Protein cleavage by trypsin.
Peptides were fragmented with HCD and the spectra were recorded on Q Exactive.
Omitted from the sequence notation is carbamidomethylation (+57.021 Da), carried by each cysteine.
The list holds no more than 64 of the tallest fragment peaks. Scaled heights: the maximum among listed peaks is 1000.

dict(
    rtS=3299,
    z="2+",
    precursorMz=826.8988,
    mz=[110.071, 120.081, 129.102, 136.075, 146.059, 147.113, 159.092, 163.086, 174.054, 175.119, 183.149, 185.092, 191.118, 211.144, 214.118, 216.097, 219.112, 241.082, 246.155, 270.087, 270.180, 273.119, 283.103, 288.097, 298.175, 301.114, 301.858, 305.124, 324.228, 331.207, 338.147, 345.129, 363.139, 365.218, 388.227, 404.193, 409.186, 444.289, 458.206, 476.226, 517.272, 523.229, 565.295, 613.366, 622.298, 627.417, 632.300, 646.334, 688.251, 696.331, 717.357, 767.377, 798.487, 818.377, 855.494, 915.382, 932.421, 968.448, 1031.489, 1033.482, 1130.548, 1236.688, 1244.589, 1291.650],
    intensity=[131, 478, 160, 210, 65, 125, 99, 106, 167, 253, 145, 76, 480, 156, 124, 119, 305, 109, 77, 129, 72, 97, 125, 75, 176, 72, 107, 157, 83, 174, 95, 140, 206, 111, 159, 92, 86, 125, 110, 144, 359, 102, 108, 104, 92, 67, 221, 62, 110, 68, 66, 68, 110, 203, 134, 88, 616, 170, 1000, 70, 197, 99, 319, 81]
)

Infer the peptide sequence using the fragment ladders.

The uncharged mass of the precursor at m/z 826.8988 (2+) is 1651.783 Da.

With water plus a proton (19.018) as the starting point, the y ladder from the C-terminus reads:
y1 175.119: +156.101 = R
y2 246.155: +71.036 = A
y4 388.227: +142.072 = possibly A + A
y5 517.272: +129.045 = E
y6 632.300: +115.028 = D
y7 818.377: +186.077 = W
y8 932.421: +114.044 = N
y9 1031.489: +99.068 = V
y10 1130.548: +99.059 = V
y11 1244.589: +114.041 = N
MH+ minus the last y ion: 408.20 = a stretch of undetermined residues

b series, read from the N-terminus, starting from a proton (1.007):
b2 219.112: +218.105 = a gap that fits A + F (order open)
b3 409.186: +190.074 = W(+3.99)
b4 523.229: +114.043 = N
b5 622.298: +99.069 = V

Partial sequence: <gap 218.105>W[+3.9949]NVVNWDE<gap 142.072>AR.

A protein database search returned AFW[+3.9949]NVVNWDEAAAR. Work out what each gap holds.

AF accounts for the 218.105 gap (calc. 218.106).
AA accounts for the 142.072 gap (calc. 142.074).
The whole peptide comes to 1651.774 Da, against 1651.783 measured.

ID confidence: 90%
Ion assignments: 120.081 = imm F; 159.092 = imm W; 175.119 = y1; 191.118 = a2; 214.118 = internal NV; 219.112 = b2; 246.155 = y2; 305.124 = internal W[+3.9949]N; 338.147 = internal FW[+3.9949]; 388.227 = y4; 404.193 = internal W[+3.9949]NV; 409.186 = b3; 517.272 = y5; 523.229 = b4; 622.298 = b5; 632.300 = y6; 818.377 = y7; 932.421 = y8; 1031.489 = y9; 1130.548 = y10; 1244.589 = y11